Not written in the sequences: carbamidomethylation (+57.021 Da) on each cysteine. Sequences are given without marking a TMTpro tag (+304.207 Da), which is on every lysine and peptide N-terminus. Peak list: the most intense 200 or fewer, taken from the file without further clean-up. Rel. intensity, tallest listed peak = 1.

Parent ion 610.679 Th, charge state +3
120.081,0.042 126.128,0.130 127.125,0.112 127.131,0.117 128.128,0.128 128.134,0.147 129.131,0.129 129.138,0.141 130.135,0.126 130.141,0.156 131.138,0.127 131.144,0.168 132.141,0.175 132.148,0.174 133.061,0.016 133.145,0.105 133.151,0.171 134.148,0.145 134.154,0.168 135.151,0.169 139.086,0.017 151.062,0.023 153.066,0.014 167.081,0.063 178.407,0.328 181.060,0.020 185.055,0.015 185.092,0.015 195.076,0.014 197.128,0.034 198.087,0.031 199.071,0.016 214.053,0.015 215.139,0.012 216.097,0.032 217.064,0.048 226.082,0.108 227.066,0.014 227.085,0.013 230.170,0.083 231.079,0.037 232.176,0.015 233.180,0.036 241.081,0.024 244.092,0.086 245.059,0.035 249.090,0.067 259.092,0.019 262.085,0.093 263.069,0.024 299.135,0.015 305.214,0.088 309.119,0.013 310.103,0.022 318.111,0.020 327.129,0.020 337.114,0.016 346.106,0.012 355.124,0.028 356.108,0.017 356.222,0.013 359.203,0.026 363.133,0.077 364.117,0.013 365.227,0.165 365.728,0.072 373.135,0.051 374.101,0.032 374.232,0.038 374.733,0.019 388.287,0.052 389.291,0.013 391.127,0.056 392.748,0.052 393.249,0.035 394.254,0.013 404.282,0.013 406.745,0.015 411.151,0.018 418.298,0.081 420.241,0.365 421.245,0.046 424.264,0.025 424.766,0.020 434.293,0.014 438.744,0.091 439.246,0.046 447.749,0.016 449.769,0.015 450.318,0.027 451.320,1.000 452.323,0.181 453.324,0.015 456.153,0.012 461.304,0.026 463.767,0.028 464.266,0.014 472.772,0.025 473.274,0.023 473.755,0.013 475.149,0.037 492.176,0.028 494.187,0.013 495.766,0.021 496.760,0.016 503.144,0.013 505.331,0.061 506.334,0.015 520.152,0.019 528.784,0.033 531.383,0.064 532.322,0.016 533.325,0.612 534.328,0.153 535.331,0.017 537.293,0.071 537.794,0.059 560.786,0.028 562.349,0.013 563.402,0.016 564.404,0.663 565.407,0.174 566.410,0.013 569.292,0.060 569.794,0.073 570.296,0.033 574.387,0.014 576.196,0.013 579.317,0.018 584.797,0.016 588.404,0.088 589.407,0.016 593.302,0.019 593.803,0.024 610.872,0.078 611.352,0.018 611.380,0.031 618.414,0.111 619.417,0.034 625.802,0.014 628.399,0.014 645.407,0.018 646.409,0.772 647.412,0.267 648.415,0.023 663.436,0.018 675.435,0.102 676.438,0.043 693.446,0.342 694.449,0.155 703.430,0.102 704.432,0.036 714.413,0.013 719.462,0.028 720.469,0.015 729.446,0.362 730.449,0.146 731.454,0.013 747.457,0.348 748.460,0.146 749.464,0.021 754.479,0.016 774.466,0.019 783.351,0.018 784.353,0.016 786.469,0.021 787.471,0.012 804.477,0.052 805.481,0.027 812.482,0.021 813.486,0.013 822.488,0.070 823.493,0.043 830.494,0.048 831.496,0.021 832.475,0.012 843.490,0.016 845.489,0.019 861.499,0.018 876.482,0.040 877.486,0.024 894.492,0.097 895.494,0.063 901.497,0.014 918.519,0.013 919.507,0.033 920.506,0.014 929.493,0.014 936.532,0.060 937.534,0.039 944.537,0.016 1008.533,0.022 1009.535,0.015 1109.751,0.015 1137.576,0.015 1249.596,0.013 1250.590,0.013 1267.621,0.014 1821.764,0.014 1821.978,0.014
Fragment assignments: 451.320 = y1; 564.404 = y2; 693.446 = y3; 822.488 = y4; 936.532 = y5; 420.241 = b1; 533.325 = b2; 646.409 = b3; 747.457 = b4; 894.492 = b5; 1008.533 = b6; 1137.576 = b7; 434.293 = y1-NH3; 675.435 = y3-H2O; 804.477 = y4-H2O; 918.519 = y5-H2O; 919.507 = y5-NH3; 628.399 = b3-H2O; 729.446 = b4-H2O; 830.494 = b5-CH4SO; 876.482 = b5-H2O; 944.537 = b6-CH4SO; 1249.596 = b8-NH3; 505.331 = a2; 618.414 = a3; 719.462 = a4; 197.128 = LT-H2O internal; 215.139 = LT internal; 216.097 = NE-CO internal; 226.082 = NE-H2O internal; 231.079 = TM(ox)-H2O internal; 241.081 = EE-H2O internal; 244.092 = NE internal; 249.090 = TM(ox) internal; 259.092 = EE internal; 262.085 = M(ox)N internal; 355.124 = NEE-H2O internal; 363.133 = TM(ox)N internal; 373.135 = NEE internal; 391.127 = M(ox)NE internal; 492.176 = TM(ox)NE internal; 305.214 = whole tag; 126.128 = reporter ion; 127.125 = reporter ion; 127.131 = reporter ion; 128.128 = reporter ion; 128.134 = reporter ion; 129.131 = reporter ion; 129.138 = reporter ion; 130.135 = reporter ion; 130.141 = reporter ion; 131.138 = reporter ion; 131.144 = reporter ion; 132.141 = reporter ion; 132.148 = reporter ion; 133.145 = reporter ion; 133.151 = reporter ion; 134.148 = reporter ion; 134.154 = reporter ion; 135.151 = reporter ion; 227.085 = NE-H2O internal 13C; 421.245 = b1 13C; 452.323 = y1 13C; 453.324 = y1 13C2; 506.334 = a2 13C; 534.328 = b2 13C; 535.331 = b2 13C2; 565.407 = y2 13C; 566.410 = y2 13C2; 619.417 = a3 13C; 647.412 = b3 13C; 648.415 = b3 13C2; 676.438 = y3-H2O 13C; 694.449 = y3 13C; 720.469 = a4 13C; 730.449 = b4-H2O 13C; 731.454 = b4-H2O 13C2; 748.460 = b4 13C; 749.464 = b4 13C2; 805.481 = y4-H2O 13C; 823.493 = y4 13C; 831.496 = b5-CH4SO 13C; 877.486 = b5-H2O 13C; 895.494 = b5 13C; 920.506 = y5-NH3 13C; 937.534 = y5 13C; 1009.535 = b6 13C; 1250.590 = b8-NH3 13C
Call: DLLTM(ox)NEELK [near certain, 99%]
Theoretical neutral mass: 1829.0101 Da | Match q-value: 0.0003 | Stretches of unproven order: none

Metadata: This one is from Homo sapiens. Peptides were produced with trypsin as the protease. The spectra come from Orbitrap Fusion Lumos, and fragmentation was by HCD.